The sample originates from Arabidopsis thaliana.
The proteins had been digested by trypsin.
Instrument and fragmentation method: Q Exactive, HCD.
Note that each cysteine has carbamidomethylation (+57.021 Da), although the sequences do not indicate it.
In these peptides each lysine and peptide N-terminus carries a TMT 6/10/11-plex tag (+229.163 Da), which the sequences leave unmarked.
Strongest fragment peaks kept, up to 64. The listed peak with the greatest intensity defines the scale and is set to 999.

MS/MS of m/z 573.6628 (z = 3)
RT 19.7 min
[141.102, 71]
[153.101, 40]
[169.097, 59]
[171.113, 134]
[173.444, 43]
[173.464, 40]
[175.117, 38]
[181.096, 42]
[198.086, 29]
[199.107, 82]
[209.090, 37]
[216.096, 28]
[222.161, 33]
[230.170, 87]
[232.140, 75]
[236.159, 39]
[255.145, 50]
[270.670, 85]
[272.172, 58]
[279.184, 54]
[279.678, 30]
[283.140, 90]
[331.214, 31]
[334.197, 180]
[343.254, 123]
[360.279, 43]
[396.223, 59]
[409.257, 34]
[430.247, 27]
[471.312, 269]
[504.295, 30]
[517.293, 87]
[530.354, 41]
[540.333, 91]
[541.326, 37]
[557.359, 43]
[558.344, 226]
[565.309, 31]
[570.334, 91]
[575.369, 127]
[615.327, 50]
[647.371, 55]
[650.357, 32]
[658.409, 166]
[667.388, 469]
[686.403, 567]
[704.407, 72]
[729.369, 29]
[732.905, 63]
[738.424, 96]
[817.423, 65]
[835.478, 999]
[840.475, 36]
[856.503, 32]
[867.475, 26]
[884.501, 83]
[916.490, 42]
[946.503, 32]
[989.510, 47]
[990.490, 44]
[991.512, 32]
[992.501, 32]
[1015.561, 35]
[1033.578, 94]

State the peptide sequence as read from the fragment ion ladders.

Neutral mass 1717.967 Da (precursor m/z 573.6628, 3+).

y series | from C-terminus | start H2O + H+ (19.018):
y1 175.117: +156.099 = R
y2 272.172: +97.055 = P
y ion 570.334: +298.162 = a gap, left open
y ion 667.388: +97.054 = P
y ion 738.424: +71.036 = A
y ion 835.478: +97.054 = P
y ion 1033.578: +198.100 = possibly P + T
Subtracting the last y ion from MH+: 685.40 = a gap, left open

From the N-terminus, the b series, with one proton (1.007) as its origin:
b1 343.254: +342.247 = L/I with the terminal +229.16
b2 471.312: +128.058 = Q
b3 558.344: +87.032 = S
b4 686.403: +128.059 = Q
b6 884.501: +198.098 = possibly P + T

These steps get as far as LQSQ<198.098>PAP<298.162>PR, leaving the gaps open. Leu and Ile weigh the same, so both are written L.

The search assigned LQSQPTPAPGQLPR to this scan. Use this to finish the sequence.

- PT: calculated 198.100, observed 198.098
- GQL: calculated 298.164, observed 298.162
Whole peptide: calculated 1717.968 Da, measured 1717.967.

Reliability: 99%
Assigned peaks: [(175.117, "y1"), (272.172, "y2"), (570.334, "y5"), (667.388, "y6"), (334.197, "y6^2+"), (738.424, "y7"), (835.478, "y8"), (1033.578, "y10"), (517.293, "y10^2+"), (343.254, "b1"), (471.312, "b2"), (558.344, "b3"), (686.403, "b4"), (884.501, "b6"), (255.145, "y2-17"), (650.357, "y6-17"), (1015.561, "y10-18"), (540.333, "b3-18"), (867.475, "b6-17"), (530.354, "a3"), (658.409, "a4"), (856.503, "a6"), (141.102, "int PA-28"), (169.097, "int PA"), (171.113, "int PT-28"), (181.096, "int PT-18"), (198.086, "int QS-18"), (199.107, "int PT"), (216.096, "int QS"), (283.140, "int PGQ"), (396.223, "int PGQL"), (230.170, "intact tag")]